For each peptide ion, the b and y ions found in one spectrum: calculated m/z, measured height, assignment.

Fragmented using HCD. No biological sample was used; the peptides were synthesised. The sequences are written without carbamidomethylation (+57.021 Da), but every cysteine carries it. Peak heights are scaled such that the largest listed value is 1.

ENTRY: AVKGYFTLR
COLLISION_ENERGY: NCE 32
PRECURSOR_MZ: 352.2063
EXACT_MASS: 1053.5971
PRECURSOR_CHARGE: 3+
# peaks
1. 171.113 ... 0.060 b2
2. 175.119 ... 0.720 y1
3. 288.203 ... 0.570 y2
4. 350.195 ... 0.020 y5(2+)
5. 356.229 ... 0.140 b4
6. 389.251 ... 1.000 y3
7. 442.753 ... 0.030 y7(2+)
8. 492.287 ... 0.070 y8(2+)
9. 519.293 ... 0.150 b5
10. 536.319 ... 0.270 y4
11. 666.361 ... 0.020 b6
12. 699.382 ... 0.060 y5
13. 756.404 ... 0.490 y6
14. 884.499 ... 0.030 y7
//

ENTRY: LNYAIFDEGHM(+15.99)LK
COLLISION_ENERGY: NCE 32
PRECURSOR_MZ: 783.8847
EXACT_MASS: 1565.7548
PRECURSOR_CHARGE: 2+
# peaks
1. 147.113 ... 0.080 y1
2. 228.134 ... 1.000 b2
3. 260.197 ... 0.030 y2
4. 391.198 ... 0.550 b3
5. 407.232 ... 0.110 y3
6. 462.235 ... 0.340 b4
7. 496.729 ... 0.060 y8(2+)
8. 544.291 ... 0.080 y4
9. 553.271 ... 0.050 y9(2+)
10. 575.319 ... 0.040 b5
11. 588.790 ... 0.040 y10(2+)
12. 601.313 ... 0.150 y5
13. 670.321 ... 0.100 y11(2+)
14. 727.343 ... 0.070 y12(2+)
15. 730.355 ... 0.200 y6
16. 845.382 ... 0.270 y7
17. 992.451 ... 0.690 y8
18. 1105.535 ... 0.380 y9
19. 1176.572 ... 0.290 y10
20. 1339.635 ... 0.110 y11
//

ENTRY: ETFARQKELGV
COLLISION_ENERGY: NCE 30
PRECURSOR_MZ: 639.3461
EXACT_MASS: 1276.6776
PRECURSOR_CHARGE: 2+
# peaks
1. 118.086 ... 0.079 y1
2. 175.108 ... 0.250 y2
3. 231.098 ... 0.118 b2
4. 288.192 ... 0.263 y3
5. 495.754 ... 0.579 b8(2+)
6. 524.301 ... 0.316 y9(2+)
7. 552.296 ... 1.000 b9(2+)
8. 574.825 ... 0.211 y10(2+)
9. 580.807 ... 0.329 b10(2+)
10. 605.304 ... 0.105 b5
11. 829.489 ... 0.197 y7
12. 861.458 ... 0.434 b7
13. 900.526 ... 0.132 y8
14. 990.500 ... 0.553 b8
15. 1047.595 ... 0.184 y9
//

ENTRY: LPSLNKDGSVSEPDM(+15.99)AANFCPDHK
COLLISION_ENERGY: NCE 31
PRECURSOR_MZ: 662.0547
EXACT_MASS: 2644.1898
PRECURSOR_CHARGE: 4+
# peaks
1. 147.113 ... 0.225 y1
2. 211.144 ... 0.281 b2
3. 284.172 ... 0.820 y2
4. 298.176 ... 0.135 b3
5. 399.199 ... 0.056 y3
6. 402.179 ... 0.079 y6(2+)
7. 413.227 ... 0.034 b8(2+)
8. 459.200 ... 0.124 y7(2+)
9. 473.532 ... 0.101 y12(3+)
10. 494.719 ... 0.090 y8(2+)
11. 496.251 ... 1.000 y4
12. 506.277 ... 0.034 b10(2+)
13. 525.303 ... 0.056 b5
14. 530.237 ... 0.101 y9(2+)
15. 549.793 ... 0.067 b11(2+)
16. 603.755 ... 0.090 y10(2+)
17. 614.314 ... 0.416 b12(2+)
18. 656.282 ... 0.562 y5
19. 661.269 ... 0.079 y11(2+)
20. 662.841 ... 0.978 b13(2+)
21. 709.795 ... 0.708 y12(2+)
22. 720.354 ... 0.641 b14(2+)
23. 793.872 ... 0.180 b15(2+)
24. 803.350 ... 0.517 y6
25. 812.358 ... 0.124 y22(3+)
26. 817.832 ... 0.067 y14(2+)
27. 829.391 ... 0.101 b16(2+)
28. 844.709 ... 0.056 y23(3+)
29. 912.479 ... 0.090 b9
30. 917.393 ... 0.798 y7
31. 939.393 ... 0.045 y17(2+)
32. 988.431 ... 0.393 y8
33. 1011.547 ... 0.112 b10
34. 1059.468 ... 0.225 y9
35. 1117.976 ... 0.045 y20(2+)
36. 1227.622 ... 0.157 b12
37. 1418.583 ... 0.067 y12
//

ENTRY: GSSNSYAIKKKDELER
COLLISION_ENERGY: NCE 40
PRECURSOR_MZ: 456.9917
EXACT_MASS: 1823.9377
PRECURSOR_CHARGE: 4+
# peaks
1. 145.061 ... 0.360 b2
2. 175.119 ... 0.560 y1
3. 304.162 ... 0.220 y2
4. 349.205 ... 0.020 y8(3+)
5. 386.900 ... 0.030 y9(3+)
6. 395.209 ... 0.100 y6(2+)
7. 410.579 ... 0.060 y10(3+)
8. 417.246 ... 0.400 y3
9. 433.168 ... 0.020 b5
10. 459.256 ... 0.370 y7(2+)
11. 464.933 ... 0.070 y11(3+)
12. 493.944 ... 0.080 y12(3+)
13. 523.304 ... 0.790 y8(2+)
14. 546.288 ... 0.700 y4
15. 579.846 ... 0.350 y9(2+)
16. 615.364 ... 0.640 y10(2+)
17. 661.315 ... 0.860 y5
18. 696.896 ... 0.230 y11(2+)
19. 740.412 ... 0.240 y12(2+)
20. 789.410 ... 1.000 y6
21. 797.433 ... 0.020 y13(2+)
22. 917.505 ... 0.820 y7
23. 1045.600 ... 0.340 y8
24. 1158.684 ... 0.060 y9
25. 1229.721 ... 0.040 y10
//

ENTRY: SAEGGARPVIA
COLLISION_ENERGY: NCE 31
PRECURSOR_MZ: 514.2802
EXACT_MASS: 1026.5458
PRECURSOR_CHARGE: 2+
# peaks
1. 159.076 ... 0.840 b2
2. 203.139 ... 0.260 y2
3. 288.119 ... 0.170 b3
4. 345.140 ... 0.210 b4
5. 363.680 ... 0.050 b8(2+)
6. 399.260 ... 0.080 y4
7. 413.214 ... 0.070 b9(2+)
8. 435.246 ... 0.660 y9(2+)
9. 469.756 ... 0.030 b10(2+)
10. 470.764 ... 0.270 y10(2+)
11. 555.361 ... 0.090 y5
12. 626.398 ... 0.090 y6
13. 629.300 ... 0.130 b7
14. 683.420 ... 0.410 y7
15. 740.441 ... 1.000 y8
16. 825.421 ... 0.500 b9
17. 869.484 ... 0.540 y9
18. 938.505 ... 0.060 b10
//

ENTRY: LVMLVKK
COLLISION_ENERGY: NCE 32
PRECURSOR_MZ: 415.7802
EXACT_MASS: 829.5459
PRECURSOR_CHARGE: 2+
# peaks
1. 147.113 ... 0.250 y1
2. 213.160 ... 0.450 b2
3. 275.208 ... 0.480 y2
4. 309.704 ... 0.060 y5(2+)
5. 344.200 ... 0.310 b3
6. 359.238 ... 0.050 y6(2+)
7. 374.276 ... 0.250 y3
8. 457.284 ... 0.030 b4
9. 487.360 ... 0.250 y4
10. 618.401 ... 1.000 y5
11. 717.469 ... 0.230 y6
//

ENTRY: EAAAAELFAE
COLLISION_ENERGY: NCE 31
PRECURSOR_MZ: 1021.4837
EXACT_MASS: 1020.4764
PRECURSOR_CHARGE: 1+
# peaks
1. 201.087 ... 0.340 b2
2. 219.098 ... 0.170 y2
3. 272.124 ... 0.660 b3
4. 343.161 ... 0.620 b4
5. 414.198 ... 0.480 b5
6. 543.241 ... 1.000 b6
7. 656.325 ... 0.450 b7
8. 803.393 ... 0.230 b8
//

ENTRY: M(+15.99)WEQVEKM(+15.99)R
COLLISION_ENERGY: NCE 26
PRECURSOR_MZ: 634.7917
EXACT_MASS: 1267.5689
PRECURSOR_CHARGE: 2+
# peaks
1. 175.119 ... 0.169 y1
2. 322.154 ... 0.205 y2
3. 334.122 ... 0.639 b2
4. 403.713 ... 0.096 y6(2+)
5. 450.249 ... 0.470 y3
6. 463.165 ... 0.675 b3
7. 468.234 ... 0.181 y7(2+)
8. 561.274 ... 0.313 y8(2+)
9. 579.292 ... 0.554 y4
10. 591.223 ... 0.349 b4
11. 678.360 ... 0.434 y5
12. 690.292 ... 0.289 b5
13. 806.419 ... 0.904 y6
14. 819.334 ... 0.229 b6
15. 935.461 ... 1.000 y7
16. 1121.541 ... 0.084 y8
//

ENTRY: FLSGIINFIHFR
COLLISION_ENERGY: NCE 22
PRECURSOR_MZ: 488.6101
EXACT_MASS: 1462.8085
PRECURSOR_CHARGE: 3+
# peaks
1. 261.160 ... 0.190 b2
2. 322.187 ... 0.030 y2
3. 348.192 ... 0.020 b3
4. 417.224 ... 0.010 y6(2+)
5. 459.246 ... 0.060 y3
6. 473.767 ... 0.100 y7(2+)
7. 530.309 ... 0.020 y8(2+)
8. 558.819 ... 0.100 y9(2+)
9. 572.330 ... 0.030 y4
10. 602.335 ... 1.000 y10(2+)
11. 658.877 ... 0.080 y11(2+)
12. 719.399 ... 0.030 y5
13. 833.442 ... 0.060 y6
14. 946.526 ... 0.030 y7
//

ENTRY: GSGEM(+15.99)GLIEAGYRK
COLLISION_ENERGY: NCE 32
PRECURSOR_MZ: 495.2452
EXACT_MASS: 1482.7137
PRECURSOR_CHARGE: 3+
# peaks
1. 145.061 ... 0.260 b2
2. 147.113 ... 0.080 y1
3. 202.082 ... 0.020 b3
4. 233.642 ... 0.010 y3(2+)
5. 262.153 ... 0.080 y4(2+)
6. 297.672 ... 0.260 y5(2+)
7. 303.214 ... 0.040 y2
8. 331.125 ... 0.030 b4
9. 362.193 ... 0.090 y6(2+)
10. 418.735 ... 0.200 y7(2+)
11. 475.277 ... 0.050 y8(2+)
12. 478.160 ... 0.020 b5
13. 503.788 ... 0.400 y9(2+)
14. 523.299 ... 0.560 y4
15. 535.182 ... 0.020 b6
16. 577.305 ... 0.480 y10(2+)
17. 594.336 ... 0.850 y5
18. 641.827 ... 0.080 y11(2+)
19. 648.266 ... 0.060 b7
20. 670.337 ... 0.270 y12(2+)
21. 723.378 ... 1.000 y6
22. 761.350 ... 0.010 b8
23. 836.462 ... 0.520 y7
24. 949.547 ... 0.060 y8
25. 1006.568 ... 0.160 y9
//

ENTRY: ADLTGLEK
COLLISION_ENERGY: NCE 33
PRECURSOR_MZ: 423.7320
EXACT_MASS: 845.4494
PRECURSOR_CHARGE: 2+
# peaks
1. 147.113 ... 0.270 y1
2. 187.071 ... 0.370 b2
3. 276.155 ... 0.380 y2
4. 300.155 ... 0.070 b3
5. 389.239 ... 0.140 y3
6. 401.203 ... 0.160 b4
7. 446.261 ... 0.670 y4
8. 547.309 ... 1.000 y5
9. 660.393 ... 0.710 y6
10. 775.420 ... 0.380 y7
//